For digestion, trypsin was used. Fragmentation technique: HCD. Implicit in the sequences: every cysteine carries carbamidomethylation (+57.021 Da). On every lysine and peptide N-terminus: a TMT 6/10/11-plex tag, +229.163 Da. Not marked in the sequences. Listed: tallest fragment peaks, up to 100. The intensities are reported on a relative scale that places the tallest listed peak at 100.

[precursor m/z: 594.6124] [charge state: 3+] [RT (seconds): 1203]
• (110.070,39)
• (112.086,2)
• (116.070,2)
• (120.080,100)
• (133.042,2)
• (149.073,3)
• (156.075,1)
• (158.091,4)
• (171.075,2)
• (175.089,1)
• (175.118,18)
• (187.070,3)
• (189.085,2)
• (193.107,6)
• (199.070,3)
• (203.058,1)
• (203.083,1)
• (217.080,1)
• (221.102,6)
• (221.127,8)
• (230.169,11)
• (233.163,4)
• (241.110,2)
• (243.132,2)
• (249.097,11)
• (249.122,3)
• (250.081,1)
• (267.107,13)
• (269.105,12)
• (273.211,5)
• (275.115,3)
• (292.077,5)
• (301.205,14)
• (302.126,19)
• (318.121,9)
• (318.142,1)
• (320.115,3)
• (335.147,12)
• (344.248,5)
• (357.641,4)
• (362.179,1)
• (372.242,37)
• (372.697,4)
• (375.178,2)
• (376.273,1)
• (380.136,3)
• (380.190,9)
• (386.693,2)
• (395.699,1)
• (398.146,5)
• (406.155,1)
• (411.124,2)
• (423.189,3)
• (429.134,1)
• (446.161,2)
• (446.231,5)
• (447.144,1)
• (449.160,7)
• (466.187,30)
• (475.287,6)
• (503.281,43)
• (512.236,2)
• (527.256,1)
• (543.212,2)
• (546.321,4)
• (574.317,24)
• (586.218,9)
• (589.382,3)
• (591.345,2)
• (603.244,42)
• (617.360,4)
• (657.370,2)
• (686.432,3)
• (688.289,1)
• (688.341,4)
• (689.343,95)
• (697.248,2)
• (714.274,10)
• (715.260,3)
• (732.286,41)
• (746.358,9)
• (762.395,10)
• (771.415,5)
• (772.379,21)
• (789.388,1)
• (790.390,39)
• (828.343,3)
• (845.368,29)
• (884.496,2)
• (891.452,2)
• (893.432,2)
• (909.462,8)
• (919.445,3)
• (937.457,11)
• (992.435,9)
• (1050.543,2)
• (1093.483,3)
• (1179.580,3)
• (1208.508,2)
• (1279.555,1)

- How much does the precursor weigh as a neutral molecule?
  M = (m/z − 1.00728) × 3 = 1780.815 Da.

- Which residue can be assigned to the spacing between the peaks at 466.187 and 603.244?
  A difference of 137.057 is observed; it matches histidine (H), residue mass 137.059.

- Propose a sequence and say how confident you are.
  #1 AAMADTFLEHMCR, probability 99%

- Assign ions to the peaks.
  110.070 (immonium H); 112.086 (immonium R-17); 120.080 (immonium F); 133.042 (immonium C(cam)); 158.091 (y1-17); 175.089 (int. AM-28); 175.118 (y1); 187.070 (int. AD); 189.085 (int. DT-28); 199.070 (int. DT-18); 203.083 (int. AM); 217.080 (int. DT); 221.127 (int. TF-28); 230.169 (tag ion); 241.110 (int. HM-28); 243.132 (int. LE); 249.097 (int. EH-18); 249.122 (int. TF); 267.107 (int. EH); 269.105 (int. HM); 273.211 (a1); 292.077 (int. MC); 301.205 (b1); 302.126 (y4^2+); 318.121 (y2-17); 335.147 (y2); 344.248 (a2); 357.641 (y5-18^2+); 362.179 (int. LEH-18); 372.242 (b2); 380.136 (int. EHM-18); 380.190 (int. LEH); 398.146 (int. EHM); 423.189 (y6^2+); 429.134 (int. HMC); 449.160 (y3-17); 466.187 (y3); 475.287 (a3); 503.281 (b3); 527.256 (int. FLEH); 546.321 (a4); 574.317 (b4); 586.218 (y4-17); 603.244 (y4); 689.343 (b5); 714.274 (y5-18); 715.260 (y5-17); 732.286 (y5); 762.395 (a6); 772.379 (b6-18); 790.390 (b6); 828.343 (y6-17); 845.368 (y6); 909.462 (a7); 919.445 (b7-18); 937.457 (b7); 992.435 (y7); 1050.543 (b8); 1093.483 (y8); 1179.580 (b9); 1208.508 (y9); 1279.555 (y10)

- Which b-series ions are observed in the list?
  b1, b2, b3, b4, b5, b6, b7, b8 and b9.

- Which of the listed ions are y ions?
  y1, y2, y3, y4, y5, y6, y7, y8, y9 and y10.

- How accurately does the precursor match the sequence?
  Computed m/z 594.6160, giving -6.1 ppm error.